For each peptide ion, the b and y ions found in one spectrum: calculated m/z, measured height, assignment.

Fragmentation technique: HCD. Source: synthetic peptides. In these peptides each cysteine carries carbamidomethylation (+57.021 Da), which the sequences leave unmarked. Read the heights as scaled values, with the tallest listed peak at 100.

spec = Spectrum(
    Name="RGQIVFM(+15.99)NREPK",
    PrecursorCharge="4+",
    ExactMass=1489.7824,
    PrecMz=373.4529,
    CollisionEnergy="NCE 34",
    peak_list={147.11: (22.0, "y1"), 171.60: (3.0, "b3^2"), 187.11: (2.0, "y3^2"), 214.13: (18.0, "b2"), 244.17: (45.0, "y2"), 322.18: (1.0, "y5^2"), 342.19: (100.0, "b3"), 395.70: (8.0, "y6^2"), 455.27: (44.0, "b4"), 469.23: (30.0, "y7^2"), 518.77: (8.0, "y8^2"), 529.31: (3.0, "y4"), 554.34: (2.0, "b5"), 643.35: (16.0, "y5"), 790.39: (8.0, "y6"), 937.46: (3.0, "y7")}
)

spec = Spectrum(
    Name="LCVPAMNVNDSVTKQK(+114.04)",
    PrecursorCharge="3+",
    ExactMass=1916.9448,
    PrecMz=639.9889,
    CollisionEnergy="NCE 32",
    peak_list={261.16: (28.0, "y1"), 274.12: (100.0, "b2"), 373.19: (24.0, "b3"), 389.21: (22.0, "y2"), 517.31: (23.0, "y3"), 541.28: (12.0, "b5"), 618.36: (49.0, "y4"), 672.32: (23.0, "b6"), 717.43: (15.0, "y5"), 765.38: (15.0, "b14^2"), 773.39: (45.0, "y13^2"), 786.36: (17.0, "b7"), 804.46: (23.0, "y6"), 822.92: (14.0, "y14^2"), 919.48: (24.0, "y7"), 1033.53: (37.0, "y8"), 1246.64: (14.0, "y10")}
)

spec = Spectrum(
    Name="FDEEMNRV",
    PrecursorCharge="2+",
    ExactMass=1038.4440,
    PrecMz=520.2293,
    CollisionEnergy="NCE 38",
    peak_list={118.09: (2.0, "y1"), 263.10: (48.0, "b2"), 274.19: (9.0, "y2"), 388.23: (28.0, "y3"), 392.15: (8.0, "b3"), 519.27: (70.0, "y4"), 521.19: (2.0, "b4"), 648.31: (60.0, "y5"), 777.36: (100.0, "y6"), 892.38: (88.0, "y7")}
)

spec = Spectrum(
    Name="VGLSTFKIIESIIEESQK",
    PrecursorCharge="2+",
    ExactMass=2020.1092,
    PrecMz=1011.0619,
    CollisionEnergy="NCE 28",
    peak_list={362.20: (66.7, "y3"), 491.25: (33.3, "y4"), 620.29: (33.3, "y5"), 846.51: (100.0, "b8"), 876.47: (33.3, "y15^2"), 933.49: (66.7, "y8"), 959.59: (33.3, "b9"), 1062.53: (66.7, "y9"), 1088.64: (33.3, "b10"), 1175.62: (100.0, "y10"), 1288.70: (100.0, "y11")}
)